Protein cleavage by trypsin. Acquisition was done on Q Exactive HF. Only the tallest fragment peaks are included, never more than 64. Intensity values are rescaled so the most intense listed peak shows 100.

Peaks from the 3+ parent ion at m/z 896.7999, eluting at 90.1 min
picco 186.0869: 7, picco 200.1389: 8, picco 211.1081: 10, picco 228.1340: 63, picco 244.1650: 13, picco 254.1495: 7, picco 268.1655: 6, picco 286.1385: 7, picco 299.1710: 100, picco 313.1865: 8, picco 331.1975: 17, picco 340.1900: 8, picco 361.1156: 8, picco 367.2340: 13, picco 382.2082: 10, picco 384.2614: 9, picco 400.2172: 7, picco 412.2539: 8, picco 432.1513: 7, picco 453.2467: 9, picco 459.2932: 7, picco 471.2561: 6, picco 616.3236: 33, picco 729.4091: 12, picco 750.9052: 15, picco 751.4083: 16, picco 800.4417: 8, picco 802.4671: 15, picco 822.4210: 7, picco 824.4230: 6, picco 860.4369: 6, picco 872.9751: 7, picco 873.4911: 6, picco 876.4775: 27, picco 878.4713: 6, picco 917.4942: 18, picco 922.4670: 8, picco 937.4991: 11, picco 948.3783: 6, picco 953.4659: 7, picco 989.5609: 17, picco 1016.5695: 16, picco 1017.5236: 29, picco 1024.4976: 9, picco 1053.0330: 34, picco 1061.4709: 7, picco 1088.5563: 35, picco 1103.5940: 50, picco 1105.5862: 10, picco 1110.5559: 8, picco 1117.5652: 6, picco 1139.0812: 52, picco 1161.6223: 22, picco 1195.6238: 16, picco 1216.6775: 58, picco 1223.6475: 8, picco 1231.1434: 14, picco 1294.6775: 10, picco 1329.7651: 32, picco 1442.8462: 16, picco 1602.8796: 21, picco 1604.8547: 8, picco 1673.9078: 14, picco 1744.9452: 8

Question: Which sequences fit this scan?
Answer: {"INALTAAC[Carbamidomethyl]EAAC[Carbamidomethyl]LILSVDETIKSPK": "99%"}

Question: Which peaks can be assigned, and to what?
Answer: 186.09: internal-NA; 200.14: a2; 211.11: b2-NH3; 228.13: b2; 244.17: y2; 299.17: b3; 313.19: y3-H2O; 331.20: y3; 361.12: internal-AC[Carbamidomethyl]E; 384.26: a4; 400.22: internal-NALT; 412.25: b4; 432.15: internal-AAC[Carbamidomethyl]E; 459.29: y4; 802.47: y7; 872.98: y16(2+); 917.49: y8; 937.50: y17(2+); 1016.57: y9; 1017.52: y18(2+); 1053.03: y19(2+); 1088.56: y20(2+); 1103.59: y10; 1139.08: y21(2+); 1195.62: y22(2+); 1216.68: y11; 1231.14: y23(2+); 1329.77: y12; 1442.85: y13; 1602.88: y14; 1673.91: y15; 1744.95: y16
Apparently also in the isolation window: AQLVVIAHDVDPIEVVLFLPALC[Carbamidomethyl]R/3 at m/z 896.51, with 616.32: y5; 729.41: y6; 876.48: y7; 989.56: y8; 1161.62: b11